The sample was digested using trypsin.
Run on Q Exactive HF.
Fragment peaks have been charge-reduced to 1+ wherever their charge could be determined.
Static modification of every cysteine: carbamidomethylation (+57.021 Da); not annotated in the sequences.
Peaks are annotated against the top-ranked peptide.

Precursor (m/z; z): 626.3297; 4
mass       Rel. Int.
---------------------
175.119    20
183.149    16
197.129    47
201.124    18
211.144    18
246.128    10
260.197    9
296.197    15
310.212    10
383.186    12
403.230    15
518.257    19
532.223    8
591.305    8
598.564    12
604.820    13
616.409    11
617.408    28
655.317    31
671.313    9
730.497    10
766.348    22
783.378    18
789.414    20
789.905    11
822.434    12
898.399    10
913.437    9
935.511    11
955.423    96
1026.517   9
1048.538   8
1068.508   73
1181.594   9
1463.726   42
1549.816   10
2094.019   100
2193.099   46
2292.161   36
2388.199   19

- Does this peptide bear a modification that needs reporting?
  No.

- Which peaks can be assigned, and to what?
  175.119 y1 +R, 403.230 y3 +ID, 518.257 y4 +D, 655.317 y5 +H, 783.378 y6 +Q, 898.399 y7 +D, 955.423 y8 +G, 1068.508 y9 +L, 1181.594 y10 +I, 591.305 y10++, 671.313 y11++ +C, 2094.019 y18, 2193.099 y19 +V, 2292.161 y20 +V, 211.144 b2 +LP, 310.212 b3 +V, 766.348 y6-NH3, 383.186 y6-H2O++, 183.149 a2, 197.129 internal PV, 296.197 internal PVV

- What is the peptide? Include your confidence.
  LPVVPRPGMTLCILGDQHDIDR, 0.99

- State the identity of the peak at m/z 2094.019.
  The ion y18 accounts for m/z 2094.019: the last 18 residues (PRPGMTLCILGDQHDIDR), charge 1+.

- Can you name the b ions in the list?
  b2 and b3.

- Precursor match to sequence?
  The computed m/z is 626.3293; the error is therefore +0.6 ppm.

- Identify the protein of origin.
  Ribosomal protein (BJF96_g1783, A0A2J8DSQ3), residues 55 to 76.